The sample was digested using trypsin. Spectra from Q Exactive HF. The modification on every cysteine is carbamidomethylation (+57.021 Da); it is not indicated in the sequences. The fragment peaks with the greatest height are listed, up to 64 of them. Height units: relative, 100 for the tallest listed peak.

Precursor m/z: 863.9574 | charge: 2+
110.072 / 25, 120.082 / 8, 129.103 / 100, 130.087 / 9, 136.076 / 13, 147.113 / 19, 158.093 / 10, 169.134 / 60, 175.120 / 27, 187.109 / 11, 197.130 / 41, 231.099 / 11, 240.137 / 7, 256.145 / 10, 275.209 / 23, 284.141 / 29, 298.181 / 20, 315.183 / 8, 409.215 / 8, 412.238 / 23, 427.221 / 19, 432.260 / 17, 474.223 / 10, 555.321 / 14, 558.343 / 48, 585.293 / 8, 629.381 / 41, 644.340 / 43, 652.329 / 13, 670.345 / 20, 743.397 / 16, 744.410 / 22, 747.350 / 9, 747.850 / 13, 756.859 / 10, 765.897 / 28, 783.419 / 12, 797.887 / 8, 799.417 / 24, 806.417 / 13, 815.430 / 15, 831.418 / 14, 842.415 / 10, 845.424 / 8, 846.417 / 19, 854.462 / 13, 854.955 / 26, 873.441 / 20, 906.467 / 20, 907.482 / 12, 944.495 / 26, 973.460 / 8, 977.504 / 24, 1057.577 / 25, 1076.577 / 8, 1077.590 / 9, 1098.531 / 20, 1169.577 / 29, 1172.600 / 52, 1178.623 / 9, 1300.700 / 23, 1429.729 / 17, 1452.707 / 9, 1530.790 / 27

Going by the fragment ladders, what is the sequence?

Precursor m/z 863.9574, charge 2+, neutral mass 1725.900 Da.

y-ion ladder, read starting at the C-terminus, from H2O plus a proton (19.018):
y1 147.113: +128.095 = K
y2 275.209: +128.096 = K
y4 558.343: +283.134 = a gap consistent with P + W
y5 629.381: +71.038 = A
y6 744.410: +115.029 = D
y7 873.441: +129.031 = E
y8 944.495: +71.054 = A
y9 1057.577: +113.082 = L/I
y10 1172.600: +115.023 = D
y11 1300.700: +128.100 = K
y12 1429.729: +129.029 = E
y13 1530.790: +101.061 = T
What remains between the final y ion and the whole peptide (MH+)? 196.12 = a gap consistent with P + V

Starting from a proton (1.007), the b series reads from the N-terminus:
b2 197.130: +196.123 = a gap consistent with P + V
b3 298.181: +101.051 = T
b4 427.221: +129.040 = E
b5 555.321: +128.100 = K
b6 670.345: +115.024 = D
b7 783.419: +113.074 = L/I
b8 854.462: +71.043 = A
b10 1098.531: +244.069 = a gap consistent with D + E, or M(+15.99) + P
b11 1169.577: +71.046 = A
b13 1452.707: +283.130 = a gap consistent with P + W
Delta (MH+ - H2O - last b): 256.19 = a gap consistent with K + K

Sequence with mass gaps: <gap 196.123>TEKDLAEDA<gap 283.130>KK. Read L as L or I.

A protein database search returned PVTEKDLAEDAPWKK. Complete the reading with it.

196.123: PV, 196.121 by calculation
283.130: PW, 283.132 by calculation
The peptide's calculated mass is 1725.894 Da.

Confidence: 99%
Fragment ions:
- y1-H2O, 129.103
- y1-NH3, 130.087
- y1, 147.113
- a2, 169.134
- b2, 197.130
- int(TE), 231.099
- int(PW-CO), 256.145
- y2, 275.209
- int(PW), 284.141
- b3, 298.181
- int(WK), 315.183
- b4-H2O, 409.215
- int(PWK), 412.238
- b4, 427.221
- int(TEKD), 474.223
- b5, 555.321
- y4, 558.343
- b11++, 585.293
- y5, 629.381
- b6-H2O, 652.329
- b6, 670.345
- y6, 744.410
- y13++, 765.897
- b7, 783.419
- y14-H2O++, 806.417
- y14++, 815.430
- b8, 854.462
- p-H2O++, 854.955
- y7, 873.441
- y8, 944.495
- y9, 1057.577
- b10, 1098.531
- b11, 1169.577
- y10, 1172.600
- y11, 1300.700
- y12, 1429.729
- b13, 1452.707
- y13, 1530.790